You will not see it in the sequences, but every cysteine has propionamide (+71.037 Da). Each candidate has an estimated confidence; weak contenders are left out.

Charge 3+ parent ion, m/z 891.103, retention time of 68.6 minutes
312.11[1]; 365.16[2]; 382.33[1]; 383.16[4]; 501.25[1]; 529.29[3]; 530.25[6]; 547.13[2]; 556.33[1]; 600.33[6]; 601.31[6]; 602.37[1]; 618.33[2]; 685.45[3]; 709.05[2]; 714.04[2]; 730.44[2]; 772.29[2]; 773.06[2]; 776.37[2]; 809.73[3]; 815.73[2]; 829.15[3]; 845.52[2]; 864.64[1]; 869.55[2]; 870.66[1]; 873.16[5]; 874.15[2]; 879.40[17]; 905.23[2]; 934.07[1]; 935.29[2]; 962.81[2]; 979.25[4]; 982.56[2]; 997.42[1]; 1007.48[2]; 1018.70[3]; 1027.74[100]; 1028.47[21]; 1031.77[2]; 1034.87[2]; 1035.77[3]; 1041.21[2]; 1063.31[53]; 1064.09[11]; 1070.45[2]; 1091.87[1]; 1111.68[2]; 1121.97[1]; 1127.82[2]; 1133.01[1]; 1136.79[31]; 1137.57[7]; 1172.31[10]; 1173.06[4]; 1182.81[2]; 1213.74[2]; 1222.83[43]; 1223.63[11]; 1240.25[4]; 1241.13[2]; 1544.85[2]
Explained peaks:
1027.74: y19^2
1063.31: y20^2
1222.83: y23^2
1136.79: y21^2
1172.31: y22^2
600.33: b6-H2O
530.25: b5-NH3
1240.25: b24-H2O^2
979.25: y18^2
383.16: b4-NH3
529.29: b5-H2O
685.45: y19^3
1018.70: y19-H2O^2
829.15: y14^2
709.05: y20^3
869.55: b9-H2O
815.73: y23^3
870.66: b9-H2O isotope
Proposed sequence: QVTAFAPGDGAIGFIDEHDEVLVDR
P(correct): 99%
PTMs: none
Calculated monoisotopic mass: 2670.2926 Da
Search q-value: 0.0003
Neutral mass: 2670.287 Da

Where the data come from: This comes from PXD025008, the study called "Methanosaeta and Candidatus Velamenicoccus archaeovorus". Conditions of this sample: run type: fraction series; organism: Methanosaeta and Candidatus Velamenicoccus archaeovorus (enrichment culture); material: cells; medium: methanogenic medium with limonene as carbon source; fraction: gel slice 10. Enzymatic digestion was performed using trypsin. Fragment spectra were generated by CID and measured on LTQ Orbitrap Velos. Fragment tolerance: 0.5 m/z.